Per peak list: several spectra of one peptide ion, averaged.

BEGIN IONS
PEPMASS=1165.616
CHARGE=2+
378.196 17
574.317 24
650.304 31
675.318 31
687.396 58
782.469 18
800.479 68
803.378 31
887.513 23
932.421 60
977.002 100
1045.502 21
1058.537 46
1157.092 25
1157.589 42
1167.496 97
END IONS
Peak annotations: 675.318 -> y7; 803.378 -> y8 +Q; 932.421 -> y9 +E; 1045.502 -> y10 +I; 977.002 -> y19++; 1058.537 -> y20++ +Y; 378.196 -> b3 +TLY; 574.317 -> b5 +PV; 687.396 -> b6 +L; 800.479 -> b7 +L; 887.513 -> b8 +S; 782.469 -> b7-H2O; 1157.092 -> precursor-NH3++; 1157.589 -> precursor-NH3++ M+1
Peptide candidates:
- TLYPVLLSNGNLIEQGDLEGGK	probable, 90%
Theoretical neutral mass: 2329.2165 Da | Intensity explained: 82% | Cleavages seen: 10 of 21 | Order taken from the database: T1-L2, P4-V5, N9-L12, G16-K22

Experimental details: The material is from Zea mays. Fragmentation mode: CID.